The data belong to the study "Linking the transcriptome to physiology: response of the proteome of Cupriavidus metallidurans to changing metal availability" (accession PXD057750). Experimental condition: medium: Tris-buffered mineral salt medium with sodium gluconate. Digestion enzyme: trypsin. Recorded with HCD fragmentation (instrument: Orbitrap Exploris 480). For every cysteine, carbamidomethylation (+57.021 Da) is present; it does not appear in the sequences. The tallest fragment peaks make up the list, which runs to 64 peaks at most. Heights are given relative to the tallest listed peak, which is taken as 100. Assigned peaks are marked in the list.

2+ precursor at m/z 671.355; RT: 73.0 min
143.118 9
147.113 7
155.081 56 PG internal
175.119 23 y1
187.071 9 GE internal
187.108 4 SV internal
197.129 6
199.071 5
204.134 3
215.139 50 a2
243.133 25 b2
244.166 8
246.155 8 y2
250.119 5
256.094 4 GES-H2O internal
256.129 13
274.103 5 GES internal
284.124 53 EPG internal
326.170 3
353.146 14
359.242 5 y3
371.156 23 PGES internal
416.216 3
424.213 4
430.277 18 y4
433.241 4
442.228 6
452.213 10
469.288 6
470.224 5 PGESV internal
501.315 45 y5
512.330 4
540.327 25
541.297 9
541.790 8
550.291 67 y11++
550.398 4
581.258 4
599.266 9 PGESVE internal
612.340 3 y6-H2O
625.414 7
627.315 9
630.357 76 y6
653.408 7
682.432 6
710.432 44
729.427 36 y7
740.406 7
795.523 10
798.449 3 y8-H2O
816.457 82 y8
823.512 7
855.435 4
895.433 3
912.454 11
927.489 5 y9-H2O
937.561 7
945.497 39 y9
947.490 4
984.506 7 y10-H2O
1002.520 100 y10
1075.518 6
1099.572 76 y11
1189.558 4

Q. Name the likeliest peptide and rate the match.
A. LEPGESVEAALAR
Posterior probability: 99%